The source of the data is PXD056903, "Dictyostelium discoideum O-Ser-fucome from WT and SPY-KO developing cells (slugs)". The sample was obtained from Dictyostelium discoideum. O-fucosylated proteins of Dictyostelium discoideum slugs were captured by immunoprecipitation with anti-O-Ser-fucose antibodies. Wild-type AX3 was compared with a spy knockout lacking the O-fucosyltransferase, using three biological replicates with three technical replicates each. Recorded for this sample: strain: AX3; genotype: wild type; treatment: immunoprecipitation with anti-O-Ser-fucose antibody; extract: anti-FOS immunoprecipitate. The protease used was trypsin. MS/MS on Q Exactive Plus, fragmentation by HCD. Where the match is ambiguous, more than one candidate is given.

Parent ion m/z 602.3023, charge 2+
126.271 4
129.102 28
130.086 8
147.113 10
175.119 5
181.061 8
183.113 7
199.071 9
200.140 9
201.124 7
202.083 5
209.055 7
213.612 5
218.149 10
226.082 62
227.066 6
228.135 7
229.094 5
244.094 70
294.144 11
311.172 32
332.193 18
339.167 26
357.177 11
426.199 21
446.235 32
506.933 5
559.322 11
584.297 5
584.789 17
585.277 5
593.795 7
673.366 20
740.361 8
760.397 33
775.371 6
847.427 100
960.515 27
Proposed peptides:
1) ENISSNLNNAK | 99%
Modifications: none
Chemical formula: C48H82N16O20
Theoretical neutral mass: 1202.5891 Da
Taxon: Dictyostelium discoideum
Neutral mass: 1202.590 Da
Residues the ladder does not order: E1-N2
Annotation: y_1-H2O = 129.102; y_1-NH3 = 130.086; y_1 = 147.113; y_2-H2O = 200.140; y_2-NH3 = 201.124; SN internal = 202.083; y_2 = 218.149; b_2-H2O = 226.082; b_2-NH3 = 227.066; NI internal = 228.135; NN internal = 229.094; b_2 = 244.094; y_3 = 332.193; b_3-H2O = 339.167; b_3 = 357.177; b_4-H2O = 426.199; y_4 = 446.235; y_5 = 559.322; p-NH3++ = 593.795; y_6 = 673.366; b_7-H2O = 740.361; y_7 = 760.397; y_8 = 847.427; y_9 = 960.515